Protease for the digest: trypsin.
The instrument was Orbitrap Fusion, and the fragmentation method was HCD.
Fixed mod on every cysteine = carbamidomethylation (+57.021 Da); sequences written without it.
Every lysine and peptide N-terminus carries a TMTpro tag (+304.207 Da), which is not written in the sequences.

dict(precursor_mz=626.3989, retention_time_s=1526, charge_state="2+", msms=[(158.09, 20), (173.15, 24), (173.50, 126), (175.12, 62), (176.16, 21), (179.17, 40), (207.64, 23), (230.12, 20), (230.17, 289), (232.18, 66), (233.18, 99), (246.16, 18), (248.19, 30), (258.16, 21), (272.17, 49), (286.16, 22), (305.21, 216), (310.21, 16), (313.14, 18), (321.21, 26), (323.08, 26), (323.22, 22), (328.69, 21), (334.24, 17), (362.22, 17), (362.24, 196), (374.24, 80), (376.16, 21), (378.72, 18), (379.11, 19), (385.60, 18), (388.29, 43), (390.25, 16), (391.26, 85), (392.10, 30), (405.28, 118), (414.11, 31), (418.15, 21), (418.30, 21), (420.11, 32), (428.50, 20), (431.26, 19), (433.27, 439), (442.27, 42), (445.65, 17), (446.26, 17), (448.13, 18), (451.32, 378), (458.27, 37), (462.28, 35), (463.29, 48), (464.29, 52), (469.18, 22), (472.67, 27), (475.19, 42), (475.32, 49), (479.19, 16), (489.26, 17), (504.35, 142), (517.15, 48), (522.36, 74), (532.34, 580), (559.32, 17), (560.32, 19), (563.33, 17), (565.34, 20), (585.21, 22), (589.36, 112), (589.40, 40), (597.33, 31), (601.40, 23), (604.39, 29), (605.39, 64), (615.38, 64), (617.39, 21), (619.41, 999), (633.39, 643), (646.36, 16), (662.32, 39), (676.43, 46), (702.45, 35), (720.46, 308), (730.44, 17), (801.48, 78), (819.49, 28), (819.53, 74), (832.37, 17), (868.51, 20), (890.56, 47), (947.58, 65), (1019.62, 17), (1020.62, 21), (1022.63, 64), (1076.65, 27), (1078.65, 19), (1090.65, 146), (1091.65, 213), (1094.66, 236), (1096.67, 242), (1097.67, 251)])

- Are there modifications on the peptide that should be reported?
  No, there is none to report.

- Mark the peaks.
  451.32: y1 +K, 522.36: y2 +A, 619.41: y3 +P, 720.46: y4 +T, 819.53: y5 +V, 890.56: y6 +A, 362.24: b1 +G, 433.27: b2 +A, 532.34: b3 +V, 633.39: b4 +T, 730.44: b5 +P, 801.48: b6 +A, 601.40: y3-H2O, 702.45: y4-H2O, 615.38: b4-H2O, 334.24: a1, 405.28: a2, 504.35: a3, 605.39: a4, 617.39: precursor-H2O^2, 305.21: whole tag

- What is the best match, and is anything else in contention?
  GAVTPAK (confidence 99%)

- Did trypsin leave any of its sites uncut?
  Missed cleavages: none.

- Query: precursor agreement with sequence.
  The theoretical m/z is 626.3995, which gives an error of -0.9 ppm.